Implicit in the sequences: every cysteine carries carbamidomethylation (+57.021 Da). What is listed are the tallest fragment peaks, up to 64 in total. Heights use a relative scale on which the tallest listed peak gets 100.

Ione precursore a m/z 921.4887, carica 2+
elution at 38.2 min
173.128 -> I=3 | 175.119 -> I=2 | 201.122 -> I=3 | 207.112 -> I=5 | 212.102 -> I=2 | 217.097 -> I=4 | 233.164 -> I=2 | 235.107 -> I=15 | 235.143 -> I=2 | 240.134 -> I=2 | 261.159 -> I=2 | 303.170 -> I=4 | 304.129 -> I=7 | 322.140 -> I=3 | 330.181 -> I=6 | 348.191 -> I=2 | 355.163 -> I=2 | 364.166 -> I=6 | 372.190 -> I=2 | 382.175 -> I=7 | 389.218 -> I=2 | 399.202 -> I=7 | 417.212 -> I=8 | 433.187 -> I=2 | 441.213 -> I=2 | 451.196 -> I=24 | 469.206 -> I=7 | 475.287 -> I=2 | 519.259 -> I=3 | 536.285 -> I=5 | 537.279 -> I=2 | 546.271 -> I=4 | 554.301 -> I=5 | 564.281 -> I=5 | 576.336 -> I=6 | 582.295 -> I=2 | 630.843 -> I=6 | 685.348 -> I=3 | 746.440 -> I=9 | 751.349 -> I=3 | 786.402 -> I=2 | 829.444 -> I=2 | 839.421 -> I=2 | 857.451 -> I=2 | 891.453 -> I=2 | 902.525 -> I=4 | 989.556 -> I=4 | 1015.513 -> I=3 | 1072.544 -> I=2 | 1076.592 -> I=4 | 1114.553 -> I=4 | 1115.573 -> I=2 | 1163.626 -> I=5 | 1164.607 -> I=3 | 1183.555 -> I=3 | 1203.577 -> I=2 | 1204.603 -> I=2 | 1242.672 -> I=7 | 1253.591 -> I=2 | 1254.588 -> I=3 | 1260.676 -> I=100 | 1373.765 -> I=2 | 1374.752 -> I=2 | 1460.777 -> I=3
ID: FSFSIPSSSGVGITATGVK - 0.99
Modifications: none
Error: +3.1 ppm
Backbone bonds with an ion: 11 of 18
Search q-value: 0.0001
Precursor neutral mass: 1840.963 Da
Order not fixed by the main ion series: F1-S2, G10-V11, G12-I13, A15-K19
What each peak is:
ion	m/z
y5	475.29
y6	576.34
y8	746.44
y10	902.53
y11	989.56
y12	1076.59
y13	1163.63
y14	1260.68
y14^2	630.84
y15	1373.77
y16	1460.78
b2	235.11
b3	382.18
b4	469.21
b5	582.30
y14-H2O	1242.67
b2-H2O	217.10
b3-H2O	364.17
b4-H2O	451.20
b5-H2O	564.28
a2	207.11
a4	441.21
SI-CO internal	173.13
SI internal	201.12
SFS-H2O internal	304.13
SFS internal	322.14
FSI-H2O internal	330.18
FSI internal	348.19

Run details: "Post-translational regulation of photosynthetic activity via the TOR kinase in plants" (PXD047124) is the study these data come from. The sample was sourced from Nicotiana benthamiana. Conditions of this sample: material: leaf; treatment: biotin labelling; extract: streptavidin enrichment of biotinylated proteins. Digestion enzyme: trypsin. Measured on Q Exactive (HCD).